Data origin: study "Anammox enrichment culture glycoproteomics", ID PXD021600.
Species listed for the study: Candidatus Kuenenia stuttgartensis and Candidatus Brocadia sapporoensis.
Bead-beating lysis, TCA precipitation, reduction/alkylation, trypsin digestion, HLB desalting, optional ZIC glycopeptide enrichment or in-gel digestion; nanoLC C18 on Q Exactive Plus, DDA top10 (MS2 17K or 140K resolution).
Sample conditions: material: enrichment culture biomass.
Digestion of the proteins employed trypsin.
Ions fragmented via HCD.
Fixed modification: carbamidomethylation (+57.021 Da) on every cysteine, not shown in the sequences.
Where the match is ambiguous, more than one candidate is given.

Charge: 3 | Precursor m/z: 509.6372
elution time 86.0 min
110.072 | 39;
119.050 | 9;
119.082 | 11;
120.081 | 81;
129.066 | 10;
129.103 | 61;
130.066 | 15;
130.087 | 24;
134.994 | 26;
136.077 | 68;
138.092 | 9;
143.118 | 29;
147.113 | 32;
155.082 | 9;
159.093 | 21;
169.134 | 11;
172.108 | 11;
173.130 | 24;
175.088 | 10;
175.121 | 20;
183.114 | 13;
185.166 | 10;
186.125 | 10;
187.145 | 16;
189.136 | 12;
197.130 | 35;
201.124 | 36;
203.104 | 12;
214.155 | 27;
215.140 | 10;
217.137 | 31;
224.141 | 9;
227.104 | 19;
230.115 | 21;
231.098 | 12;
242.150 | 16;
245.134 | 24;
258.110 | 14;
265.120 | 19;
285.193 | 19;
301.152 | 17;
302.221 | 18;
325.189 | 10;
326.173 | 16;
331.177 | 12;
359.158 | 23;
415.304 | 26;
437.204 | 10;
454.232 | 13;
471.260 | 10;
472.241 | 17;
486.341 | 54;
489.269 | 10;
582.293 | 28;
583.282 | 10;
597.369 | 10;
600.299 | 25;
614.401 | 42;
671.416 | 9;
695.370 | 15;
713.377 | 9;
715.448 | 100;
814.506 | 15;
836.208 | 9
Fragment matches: 189.136 y1 +R(me), 302.221 y2 +L, 415.304 y3 +I, 486.341 y4 +A, 614.401 y5 +Q, 715.448 y6 +T, 242.150 b2 +QI, 472.241 b4 +TE, 600.299 b5 +Q, 713.377 b6 +L, 172.108 y1-NH3, 285.193 y2-NH3, 597.369 y5-NH3, 224.141 b2-H2O, 325.189 b3-H2O, 326.173 b3-NH3, 454.232 b4-H2O, 582.293 b5-H2O, 695.370 b6-H2O, 214.155 a2, 301.152 int(TQA), 359.158 int(TEQ)
Matches:
1) QITEQLVTQAILR(me) (prob. 0.90)
PTMs: methylation on R13
Monoisotopic mass: 1525.8828 Da
Precursor mass error: +4.6 ppm
Intensity explained: 37%
Bonds covered: 10 of 12
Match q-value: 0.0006
Measured neutral mass: 1525.890 Da